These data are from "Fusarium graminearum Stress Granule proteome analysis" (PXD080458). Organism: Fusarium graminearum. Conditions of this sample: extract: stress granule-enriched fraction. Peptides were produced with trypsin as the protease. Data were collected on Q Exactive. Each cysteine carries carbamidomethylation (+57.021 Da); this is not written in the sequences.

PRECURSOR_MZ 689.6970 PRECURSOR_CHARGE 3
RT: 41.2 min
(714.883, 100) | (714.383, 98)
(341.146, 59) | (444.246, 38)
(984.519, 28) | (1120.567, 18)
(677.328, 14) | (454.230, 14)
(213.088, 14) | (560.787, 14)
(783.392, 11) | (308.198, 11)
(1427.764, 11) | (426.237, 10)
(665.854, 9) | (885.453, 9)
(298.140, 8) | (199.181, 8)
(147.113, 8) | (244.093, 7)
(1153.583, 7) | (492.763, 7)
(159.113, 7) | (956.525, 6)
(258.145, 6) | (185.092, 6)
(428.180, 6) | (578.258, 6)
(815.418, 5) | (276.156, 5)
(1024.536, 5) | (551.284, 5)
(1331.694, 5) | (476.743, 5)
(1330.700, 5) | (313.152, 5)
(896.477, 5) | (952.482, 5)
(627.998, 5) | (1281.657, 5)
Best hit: VSPDQLPPLPAHEE(me)VPAEK
Conf.: low, 45%
Next best: VSPDQLPPLPAHE(me)EVPAEK (low, 45%)
Same sequence; the site is what is uncertain.
What each peak is, assuming the first: y1 = 147.113 | a2 = 159.113 | internal SP = 185.092 | internal PD = 213.088 | internal DQ = 244.093 | y2-H2O = 258.145 | y2 = 276.156 | internal PAE = 298.140 | internal LPP = 308.198 | internal PDQ = 341.146 | y4-H2O = 426.237 | internal SPDQ = 428.180 | y4 = 444.246 | internal PDQL = 454.230 | y8 2+ = 476.743 | internal PDQLP = 551.284 | y10 2+ = 560.787 | internal PAHEE(me) = 578.258 | y12 2+ = 665.854 | internal PAHEE(me)V = 677.328 | y13 2+ = 714.383 | y13 2+ 13C = 714.883 | y7 = 815.418 | b17 2+ = 896.477 | y8 = 952.482 | y18 2+ = 984.519 | y10 = 1120.567 | y12 = 1330.700 | y12 13C = 1331.694 | y13 = 1427.764